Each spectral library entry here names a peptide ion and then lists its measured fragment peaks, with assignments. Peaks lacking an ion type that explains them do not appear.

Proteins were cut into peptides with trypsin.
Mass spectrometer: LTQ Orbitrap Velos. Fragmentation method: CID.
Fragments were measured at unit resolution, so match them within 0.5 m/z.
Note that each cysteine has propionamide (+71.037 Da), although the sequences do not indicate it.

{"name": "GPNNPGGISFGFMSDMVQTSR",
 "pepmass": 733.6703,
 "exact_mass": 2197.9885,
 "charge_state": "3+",
 "m_z": [363.2,473.3,491.3,573.4,590.4,682.3,690.4,707.4,708.5,739.9,805.5,836.5,846.1,855.1,900.1,909.2,919.2,923.4,924.5,941.5,960.7,969.7,998.4,1004.2,1013.3,1054.5,1145.6,1146.6,1478.7],
 "int": [29.4,27.1,77.0,41.4,58.5,17.9,23.5,72.4,21.9,21.5,62.0,36.3,14.8,95.9,51.3,37.4,19.2,71.3,30.2,20.4,25.3,100.0,19.4,40.0,20.4,17.7,44.2,15.6,17.7],
 "ann": ["y3","y4-H2O","y4","b12²⁺ or y5-NH3","y5","b14²⁺","b8-NH3","b8","b8 iso1","b15²⁺","b16²⁺","y7","b17-H2O²⁺","b17²⁺","y17-H2O²⁺","y17²⁺","b18²⁺","y8","y8 iso1","b10","b19-H2O²⁺","b19²⁺","b11","b20-H2O²⁺","b20²⁺","y9","b12","b12 iso1","b15"]}
How sure: almost certain

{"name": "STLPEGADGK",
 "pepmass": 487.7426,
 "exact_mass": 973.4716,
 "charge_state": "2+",
 "m_z": [189.1,284.1,337.2,393.7,447.3,478.8,576.2,673.3,674.3,771.3,786.4],
 "int": [3.1,34.6,8.3,32.0,3.0,60.0,3.3,100.0,7.5,2.4,18.8],
 "ann": ["b2","b3-H2O","y7²⁺","y8²⁺","y5","prec-H2O²⁺","y6","y7","y7 iso1","b8","y8"]}
How sure: almost certain

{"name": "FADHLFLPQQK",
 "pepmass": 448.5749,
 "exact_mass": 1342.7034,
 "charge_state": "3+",
 "m_z": [201.1,250.6,366.2,422.7,500.3,501.3,563.4,598.9,613.4,731.4,844.5],
 "int": [42.3,26.2,9.9,29.3,100.0,9.3,43.1,31.1,11.9,24.1,12.6],
 "ann": ["b2-H2O","y4²⁺","b6²⁺","b7²⁺","y4","y4 iso1","y9²⁺","y10²⁺","y5","b6","b7"]}
How sure: almost certain